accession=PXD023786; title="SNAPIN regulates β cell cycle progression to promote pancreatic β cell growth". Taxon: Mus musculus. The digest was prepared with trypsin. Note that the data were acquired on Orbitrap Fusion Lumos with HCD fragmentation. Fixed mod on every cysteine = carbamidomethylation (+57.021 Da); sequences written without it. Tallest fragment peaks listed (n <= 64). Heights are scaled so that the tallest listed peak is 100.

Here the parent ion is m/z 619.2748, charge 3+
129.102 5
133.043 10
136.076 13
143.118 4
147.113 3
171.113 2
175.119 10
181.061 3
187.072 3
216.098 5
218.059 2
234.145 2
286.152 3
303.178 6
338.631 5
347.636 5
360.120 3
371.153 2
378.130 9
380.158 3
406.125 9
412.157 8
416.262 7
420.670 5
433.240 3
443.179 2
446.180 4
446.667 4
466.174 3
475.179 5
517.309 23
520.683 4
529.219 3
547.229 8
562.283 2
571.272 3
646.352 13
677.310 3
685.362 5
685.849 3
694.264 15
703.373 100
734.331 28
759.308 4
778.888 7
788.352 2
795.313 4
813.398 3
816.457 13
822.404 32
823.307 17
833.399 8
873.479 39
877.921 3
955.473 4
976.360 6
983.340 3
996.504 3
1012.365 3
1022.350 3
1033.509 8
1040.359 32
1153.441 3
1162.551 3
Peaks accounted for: {"175.119": "y1 +R", "303.178": "y2 +Q", "416.262": "y3 +L", "517.309": "y4 +T", "646.352": "y5 +E", "703.373": "y6 +G", "816.457": "y7 +L", "873.479": "y8 +G", "1033.509": "y9 +C", "1162.551": "y10 +E", "446.180": "b3 +CRE", "547.229": "b4 +T", "694.264": "b5 +M[+15.9949]", "347.636": "b5^2+", "823.307": "b6 +E", "412.157": "b6^2+", "983.340": "b7 +C", "1040.359": "b8 +G", "520.683": "b8^2+", "1153.441": "b9 +L", "286.152": "y2-NH3", "685.362": "y6-H2O", "529.219": "b4-H2O", "338.631": "b5-H2O^2+", "759.308": "b6-CH4SO", "976.360": "b8-CH4SO", "1022.350": "b8-H2O", "133.043": "a1", "795.313": "a6", "1012.365": "a8", "143.118": "int(GL-CO)", "171.113": "int(GL)", "187.072": "int(GE)", "218.059": "int(CG)", "360.120": "int(ETM[+15.9949]-H2O)", "378.130": "int(ETM[+15.9949])"}
Best match: CRETM[+15.9949]ECGLGETLQR
Match probability: 99%
Next best: none in contention
PTMs: oxidation on M5; Chemical formula: C71H122N24O28S3; Calculated mass: 1854.8023 Da; Mass error: +0.2 ppm; Explained intensity: 70%; Bond coverage: 12 of 14; From protein: Biogenesis of lysosome-related organelles complex 1 subunit 5 (Bloc1s5, Q8R015); Residues whose order the peaks leave open: C1-E3